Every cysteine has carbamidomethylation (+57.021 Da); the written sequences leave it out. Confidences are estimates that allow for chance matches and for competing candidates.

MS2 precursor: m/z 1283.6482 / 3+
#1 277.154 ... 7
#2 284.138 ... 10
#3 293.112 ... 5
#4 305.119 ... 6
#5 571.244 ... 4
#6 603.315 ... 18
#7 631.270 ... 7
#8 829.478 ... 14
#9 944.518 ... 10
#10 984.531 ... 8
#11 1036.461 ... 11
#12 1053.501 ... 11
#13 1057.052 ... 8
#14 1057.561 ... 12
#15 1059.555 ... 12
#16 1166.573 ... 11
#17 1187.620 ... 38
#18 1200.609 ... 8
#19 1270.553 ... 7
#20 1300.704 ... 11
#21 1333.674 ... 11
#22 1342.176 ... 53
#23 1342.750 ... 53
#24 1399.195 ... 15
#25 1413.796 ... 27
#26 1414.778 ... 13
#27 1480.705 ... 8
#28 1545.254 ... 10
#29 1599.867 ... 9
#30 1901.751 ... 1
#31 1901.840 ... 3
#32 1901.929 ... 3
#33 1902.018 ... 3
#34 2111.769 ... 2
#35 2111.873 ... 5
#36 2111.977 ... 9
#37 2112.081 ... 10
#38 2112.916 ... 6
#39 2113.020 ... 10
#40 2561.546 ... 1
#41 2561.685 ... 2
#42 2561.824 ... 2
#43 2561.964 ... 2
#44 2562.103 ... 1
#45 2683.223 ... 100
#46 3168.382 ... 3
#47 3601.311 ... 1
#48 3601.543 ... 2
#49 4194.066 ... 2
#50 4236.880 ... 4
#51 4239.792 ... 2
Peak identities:
ion	m/z
b2	277.154
PW internal	284.138
EY internal	293.112
PWSEA internal	571.244
y5	603.315
b5-NH3	631.270
y7	829.478
y8	944.518
b8-NH3	1036.461
b8	1053.501
y19^2	1057.052
y19^2 iso1	1057.561
y9	1059.555
b9	1166.573
y10	1187.620
y22^2	1200.609
y11	1300.704
y24-NH3^2	1333.674
y24^2	1342.176
y12	1413.796
y14	1599.867
Match: YLNQELEYLPWSEAPISSEADLIKDDLISLNNR, probability 90%
Formula: C172H266N42O58
Mass error: +1.9 ppm
Bond coverage: 13 of 32
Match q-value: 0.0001
Observed mass: 3847.923 Da

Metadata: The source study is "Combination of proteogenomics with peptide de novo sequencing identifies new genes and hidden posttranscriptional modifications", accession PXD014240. The biological material was derived from Sordaria macrospora. Conditions of this sample: strain: R19027 (wild type); genotype: wild type; genome: PRJNA391581; material: mycelium; time: 7 days; medium: BMM liquid medium; method: trypsin digestion, pH 8. Protease for the digest: trypsin.